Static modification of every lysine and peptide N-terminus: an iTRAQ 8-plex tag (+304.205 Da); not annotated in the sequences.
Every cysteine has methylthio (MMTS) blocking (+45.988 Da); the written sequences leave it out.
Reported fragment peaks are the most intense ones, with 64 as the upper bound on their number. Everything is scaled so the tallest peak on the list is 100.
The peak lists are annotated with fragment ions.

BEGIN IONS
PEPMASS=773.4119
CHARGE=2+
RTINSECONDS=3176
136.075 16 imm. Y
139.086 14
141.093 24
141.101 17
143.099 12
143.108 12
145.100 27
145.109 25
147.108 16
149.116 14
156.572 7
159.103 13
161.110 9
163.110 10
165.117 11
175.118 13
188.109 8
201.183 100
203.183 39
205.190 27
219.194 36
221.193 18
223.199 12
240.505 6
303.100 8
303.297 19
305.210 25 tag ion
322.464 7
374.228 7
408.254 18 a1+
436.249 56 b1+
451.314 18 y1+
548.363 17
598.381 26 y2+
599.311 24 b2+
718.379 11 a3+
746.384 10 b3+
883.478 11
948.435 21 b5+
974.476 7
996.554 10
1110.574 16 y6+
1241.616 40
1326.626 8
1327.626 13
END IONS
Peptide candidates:
1. MYFSDFK (confidence 98%)
Mods: only the fixed ones | Formula: C59[13C]14H108N14[15N]2O18S | Theoretical neutral mass: 1544.8159 Da | Cleavages seen: 5 of 6 | Order not fixed by the main ion series: S4-D5

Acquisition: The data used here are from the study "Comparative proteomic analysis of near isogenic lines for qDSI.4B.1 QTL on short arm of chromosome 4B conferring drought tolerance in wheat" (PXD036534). Source organism: Triticum aestivum. Conditions of this sample: strain: near-isogenic line pair qDSI.4B.1-8; material: flag leaf; time: 7 days after anthesis; fraction: 8. Digestion: trypsin. Mass spectrometer used: Q Exactive HF.